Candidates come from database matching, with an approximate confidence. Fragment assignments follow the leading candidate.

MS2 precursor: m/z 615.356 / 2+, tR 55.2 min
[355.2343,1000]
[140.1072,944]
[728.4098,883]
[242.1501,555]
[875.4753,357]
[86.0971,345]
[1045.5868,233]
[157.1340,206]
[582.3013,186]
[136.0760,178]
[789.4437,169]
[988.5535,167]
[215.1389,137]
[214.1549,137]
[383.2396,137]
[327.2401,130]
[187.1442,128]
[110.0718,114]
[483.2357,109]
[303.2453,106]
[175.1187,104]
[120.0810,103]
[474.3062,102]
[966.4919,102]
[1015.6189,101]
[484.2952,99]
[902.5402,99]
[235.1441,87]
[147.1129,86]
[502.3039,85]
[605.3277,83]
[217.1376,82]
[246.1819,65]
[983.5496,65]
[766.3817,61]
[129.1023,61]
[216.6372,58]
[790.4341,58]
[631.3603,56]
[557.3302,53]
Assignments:
| m/z | ion |
|---|---|
| 147.1129 | y1+ +K |
| 246.1819 | y2+ +V |
| 383.2396 | y3+ +H |
| 484.2952 | y4+ +T |
| 631.3603 | y5+ +F |
| 728.4098 | y6+ +P |
| 875.4753 | y7+ +F |
| 988.5535 | y8+ +L |
| 1045.5868 | y9+ +G |
| 242.1501 | b2+ +K[Propionyl]G |
| 355.2343 | b3+ +L |
| 502.3039 | b4+ +F |
| 129.1023 | y1-H2O+ |
| 157.1340 | a1+ |
| 214.1549 | a2+ |
| 327.2401 | a3+ |
| 474.3062 | a4+ |
| 483.2357 | int(PFTH) |
| 582.3013 | int(PFTHV) |
| 86.0971 | immonium L/I |
| 110.0718 | immonium H |
| 120.0810 | immonium F |
Sequences that fit:
1) K[Propionyl]GLFPFTHVK, good, 90%
Chemical formula: C61H92N14O13
Share of listed intensity explained: 67%
Backbone bonds with an ion: 9 of 9
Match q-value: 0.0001

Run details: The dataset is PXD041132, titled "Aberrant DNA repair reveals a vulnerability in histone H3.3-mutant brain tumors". The biological source of the sample is Homo sapiens. The study asks how pediatric glioma histone H3.3 mutations (K27M, G34R, G34V) affect histone modifications alongside aberrant DNA repair. U2OS cells expressing SNAP-tagged wild-type or mutant H3.3 were extracted, and histone bands were profiled for post-translational modifications by label-free LC-MS/MS, with solvent blanks included. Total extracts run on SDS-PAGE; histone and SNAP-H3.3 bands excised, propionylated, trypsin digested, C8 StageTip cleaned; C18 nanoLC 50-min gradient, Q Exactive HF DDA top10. Sample details: strain: U2OS; material: cells (histone gel bands from total extract). Protease for the digest: trypsin. Setup: Q Exactive HF, HCD.